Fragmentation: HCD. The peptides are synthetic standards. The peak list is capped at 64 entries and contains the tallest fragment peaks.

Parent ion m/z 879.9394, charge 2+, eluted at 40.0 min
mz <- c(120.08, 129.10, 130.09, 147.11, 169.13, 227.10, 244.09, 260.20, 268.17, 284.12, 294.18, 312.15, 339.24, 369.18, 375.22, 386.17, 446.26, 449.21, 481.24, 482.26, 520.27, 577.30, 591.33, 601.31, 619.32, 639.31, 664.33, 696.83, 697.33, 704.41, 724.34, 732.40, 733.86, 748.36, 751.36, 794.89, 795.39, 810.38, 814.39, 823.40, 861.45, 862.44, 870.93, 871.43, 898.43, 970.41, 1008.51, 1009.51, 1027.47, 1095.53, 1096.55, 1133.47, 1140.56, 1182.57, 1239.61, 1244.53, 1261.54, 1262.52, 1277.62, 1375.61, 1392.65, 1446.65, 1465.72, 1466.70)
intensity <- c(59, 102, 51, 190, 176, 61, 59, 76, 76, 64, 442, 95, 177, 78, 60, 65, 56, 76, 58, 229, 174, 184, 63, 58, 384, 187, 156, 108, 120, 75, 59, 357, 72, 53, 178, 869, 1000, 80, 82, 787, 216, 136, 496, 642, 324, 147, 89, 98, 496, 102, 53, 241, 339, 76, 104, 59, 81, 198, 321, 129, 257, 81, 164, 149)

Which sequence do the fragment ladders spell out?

At charge 2+, a precursor m/z of 879.9394 gives a neutral mass of 1757.864 Da.

y series read C-terminus first; origin at water plus a proton (19.018):
y1 147.11: +128.09 = K
y2 294.18: +147.07 = F
y4 520.27: +226.09 = a gap that could be E + P
y5 577.30: +57.03 = G
y6 664.33: +87.03 = S
y7 751.36: +87.03 = S
y8 898.43: +147.07 = F
y9 1027.47: +129.04 = E
y10 1140.56: +113.09 = L/I
y11 1277.62: +137.06 = H
y12 1392.65: +115.03 = D
From the end of the y ladder to the whole peptide (MH+): 366.22 = a stretch that the mass alone does not identify

b series, read from the N-terminus, beginning at a proton (1.007):
b 268.17: +267.16 = a stretch that the mass alone does not identify
b 482.26: +214.09 = a gap that could be D + V
b 619.32: +137.06 = H
b 732.40: +113.08 = L/I
b 861.45: +129.05 = E
b 1008.51: +147.06 = F
b 1182.57: +174.06 = a gap consistent with S + S
b 1239.61: +57.04 = G
b 1465.72: +226.11 = a gap that could be E + P
Remaining mass between the last b ion and MH+ - H2O: 275.14 = a gap that could be F + Q, or K + M(+15.99)

From b 268.17, y 1392.65 and the neutral mass: 99.06 = V

Putting the steps together: <gap 267.16>VDHLEFSSG<gap 226.11>FK. This is not a full sequence. Any L could be I.

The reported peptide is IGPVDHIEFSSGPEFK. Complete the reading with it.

IGP weighs 267.158, for the gap of 267.16.
PE weighs 226.095, for the gap of 226.11.
The whole peptide comes to 1757.862 Da, against 1757.864 measured.

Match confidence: 99%
What each peak is:
- 120.08: imm(F)
- 129.10: y1-18
- 130.09: y1-17
- 147.11: y1
- 227.10: internal-PE
- 268.17: b3
- 284.12: internal-GPE
- 294.18: y2
- 312.15: internal-PVD
- 369.18: internal-GPVD
- 449.21: internal-PVDH
- 482.26: b5
- 520.27: y4
- 577.30: y5
- 591.33: a6
- 601.31: b6-18
- 619.32: b6
- 639.31: y11^2
- 664.33: y6
- 696.83: y12^2
- 697.33: y12^2 iso1
- 704.41: a7
- 724.34: b14-18^2
- 732.40: b7
- 751.36: y7
- 794.89: y14^2
- 795.39: y14^2 iso1
- 814.39: y15-18^2
- 823.40: y15^2
- 861.45: b8
- 870.93: precursor-18^2
- 871.43: precursor-17^2
- 898.43: y8
- 1008.51: b9
- 1009.51: b9 iso1
- 1027.47: y9
- 1140.56: y10
- 1182.57: b11
- 1239.61: b12
- 1277.62: y11
- 1375.61: y12-17
- 1392.65: y12
- 1465.72: b14
Likely interfering peptide: GEGAALQYC(cam)C(cam)GFADLK (2+), giving b3 244.09, y2 260.20, y3 375.22, b5 386.17, y4 446.26, y7 810.38, y8 970.41, y9 1133.47, y10 1261.54